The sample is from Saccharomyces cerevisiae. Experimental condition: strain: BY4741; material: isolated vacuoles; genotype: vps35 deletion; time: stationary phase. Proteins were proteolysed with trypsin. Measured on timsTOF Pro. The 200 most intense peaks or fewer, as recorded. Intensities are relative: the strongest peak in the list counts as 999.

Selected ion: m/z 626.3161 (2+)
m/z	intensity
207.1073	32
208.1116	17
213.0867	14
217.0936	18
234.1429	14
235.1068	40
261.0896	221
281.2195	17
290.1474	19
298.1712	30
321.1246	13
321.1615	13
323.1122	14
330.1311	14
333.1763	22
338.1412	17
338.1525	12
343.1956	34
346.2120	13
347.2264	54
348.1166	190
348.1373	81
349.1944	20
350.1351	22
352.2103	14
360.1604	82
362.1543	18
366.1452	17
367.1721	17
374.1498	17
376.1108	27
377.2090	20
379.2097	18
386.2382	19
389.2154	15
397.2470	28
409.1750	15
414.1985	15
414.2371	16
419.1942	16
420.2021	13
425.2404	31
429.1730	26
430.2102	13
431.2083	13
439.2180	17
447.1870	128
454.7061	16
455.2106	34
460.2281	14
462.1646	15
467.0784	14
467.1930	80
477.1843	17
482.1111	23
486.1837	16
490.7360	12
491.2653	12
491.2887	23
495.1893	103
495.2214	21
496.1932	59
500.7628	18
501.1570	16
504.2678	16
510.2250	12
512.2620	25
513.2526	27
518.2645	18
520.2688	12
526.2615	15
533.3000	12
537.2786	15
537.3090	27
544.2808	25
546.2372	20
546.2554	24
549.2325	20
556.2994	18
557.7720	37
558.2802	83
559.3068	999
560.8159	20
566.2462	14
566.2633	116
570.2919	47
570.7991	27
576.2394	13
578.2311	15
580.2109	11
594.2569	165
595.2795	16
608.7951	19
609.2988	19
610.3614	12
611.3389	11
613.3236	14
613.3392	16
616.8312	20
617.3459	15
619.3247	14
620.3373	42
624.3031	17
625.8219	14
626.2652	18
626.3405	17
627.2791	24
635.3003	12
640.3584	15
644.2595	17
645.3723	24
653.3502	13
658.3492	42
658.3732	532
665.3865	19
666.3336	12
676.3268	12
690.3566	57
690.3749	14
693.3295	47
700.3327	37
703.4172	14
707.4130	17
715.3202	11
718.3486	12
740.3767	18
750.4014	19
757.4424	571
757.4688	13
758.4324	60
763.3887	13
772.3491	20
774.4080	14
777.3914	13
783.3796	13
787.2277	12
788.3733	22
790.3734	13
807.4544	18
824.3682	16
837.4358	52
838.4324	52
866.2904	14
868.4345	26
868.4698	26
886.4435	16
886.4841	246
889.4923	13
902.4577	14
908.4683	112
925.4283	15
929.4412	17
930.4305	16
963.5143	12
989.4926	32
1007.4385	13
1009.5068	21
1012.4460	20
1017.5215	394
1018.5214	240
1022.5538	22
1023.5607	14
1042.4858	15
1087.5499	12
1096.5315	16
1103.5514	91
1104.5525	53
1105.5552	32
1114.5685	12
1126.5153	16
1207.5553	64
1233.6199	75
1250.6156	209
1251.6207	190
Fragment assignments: int PD (213.0867), b2-H2O (217.0936), y2 (234.1429), b2 (235.1068), int ME (261.0896), a3 (338.1525), y3 (347.2264), b3-H2O (348.1373), int MEV (360.1604), b3 (366.1452), int EVVP (425.2404), int SMEV (447.1870), a4 (467.1930), b4 (495.1893), b4 13C (496.1932), y5 (559.3068), a5 (566.2633), b5 (594.2569), y6-H2O (640.3584), y6 (658.3732), b6 (693.3295), y7 (757.4424), b7 (790.3734), y8-H2O (868.4698), y8 (886.4841), y9 (1017.5215), y9 13C (1018.5214), prec (1251.6207)
Suggested sequence: FSMEVVPDISK (near certain, 99%)
Calculated monoisotopic mass: 1250.6217 Da | Intensity explained: 56% | Backbone bonds with an ion: 8 of 10 | Protein's organism: Saccharomyces cerevisiae | Measured neutral mass: 1250.618 Da